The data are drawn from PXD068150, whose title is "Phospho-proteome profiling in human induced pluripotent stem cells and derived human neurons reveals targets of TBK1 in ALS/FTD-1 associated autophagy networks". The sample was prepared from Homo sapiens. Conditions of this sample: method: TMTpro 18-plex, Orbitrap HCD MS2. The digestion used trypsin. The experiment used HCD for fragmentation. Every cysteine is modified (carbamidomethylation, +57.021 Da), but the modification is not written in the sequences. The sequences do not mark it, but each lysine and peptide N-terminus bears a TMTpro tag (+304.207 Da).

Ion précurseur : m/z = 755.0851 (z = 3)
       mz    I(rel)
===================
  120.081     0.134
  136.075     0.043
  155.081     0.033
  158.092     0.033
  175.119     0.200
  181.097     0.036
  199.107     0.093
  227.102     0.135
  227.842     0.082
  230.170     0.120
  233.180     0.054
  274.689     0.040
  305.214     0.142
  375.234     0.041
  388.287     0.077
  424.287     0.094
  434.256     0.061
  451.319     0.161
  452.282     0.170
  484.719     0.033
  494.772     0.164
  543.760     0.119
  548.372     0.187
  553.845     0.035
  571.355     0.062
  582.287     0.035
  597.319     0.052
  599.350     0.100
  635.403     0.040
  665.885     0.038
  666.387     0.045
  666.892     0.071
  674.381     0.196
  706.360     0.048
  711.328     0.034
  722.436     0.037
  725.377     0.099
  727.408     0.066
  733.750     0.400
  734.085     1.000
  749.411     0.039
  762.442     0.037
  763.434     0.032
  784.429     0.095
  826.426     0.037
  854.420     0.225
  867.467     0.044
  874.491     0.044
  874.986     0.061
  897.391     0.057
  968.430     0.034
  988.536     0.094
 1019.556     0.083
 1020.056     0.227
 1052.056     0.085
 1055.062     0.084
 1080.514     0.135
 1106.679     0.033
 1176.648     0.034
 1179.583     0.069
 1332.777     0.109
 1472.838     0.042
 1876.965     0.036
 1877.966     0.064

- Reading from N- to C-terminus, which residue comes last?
  R, that is, arginine.

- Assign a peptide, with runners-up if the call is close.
  FFQGM(+15.99)PEKPTTTVR (0.99)

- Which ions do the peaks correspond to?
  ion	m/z
immonium F	120.081
y1-17	158.092
y1	175.119
whole tag	305.214
y3	375.234
a1	424.287
b1	452.282
y7^2	553.845
a2	571.355
b2	599.350
y9^2	666.892
y6	674.381
b3	727.408
precursor-64^3	733.750
precursor-64^3 M+1	734.085
precursor-17^3	749.411
b4	784.429
b5-64	867.467
y7	1106.679
y9	1332.777
y11-64	1472.838

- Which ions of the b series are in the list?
  b1, b2, b3 and b4.